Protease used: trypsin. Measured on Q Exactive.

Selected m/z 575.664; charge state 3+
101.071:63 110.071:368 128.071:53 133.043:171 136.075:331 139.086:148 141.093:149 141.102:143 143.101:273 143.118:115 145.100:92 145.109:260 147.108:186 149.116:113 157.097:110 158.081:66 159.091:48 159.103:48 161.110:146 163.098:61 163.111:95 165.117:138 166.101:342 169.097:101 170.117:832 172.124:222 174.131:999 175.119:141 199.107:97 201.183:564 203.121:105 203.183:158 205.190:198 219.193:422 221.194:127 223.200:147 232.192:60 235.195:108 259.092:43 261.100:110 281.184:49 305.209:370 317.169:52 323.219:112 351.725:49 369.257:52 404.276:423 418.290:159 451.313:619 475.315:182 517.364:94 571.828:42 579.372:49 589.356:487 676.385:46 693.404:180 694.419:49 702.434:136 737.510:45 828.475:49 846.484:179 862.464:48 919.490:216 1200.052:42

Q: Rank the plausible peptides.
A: [iTRAQ8plex]-VANLC[Carbamidomethyl]GINQK[iTRAQ8plex]
Probability correct: 90%

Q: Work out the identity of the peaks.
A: 101.071: immonium Q, 133.043: immonium C(cam), 305.209: tag ion, 404.276: b1, 451.313: y1, 475.315: b2, 579.372: y2, 589.356: b3, 676.385: y3-NH3, 693.404: y3, 702.434: b4, 846.484: y5-NH3, 862.464: b5, 919.490: b6

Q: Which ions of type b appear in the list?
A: b1, b2, b3, b4, b5 and b6.

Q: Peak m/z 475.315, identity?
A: The m/z 475.315 peak is b2, meaning the first 2 residues (VA), charge 1+.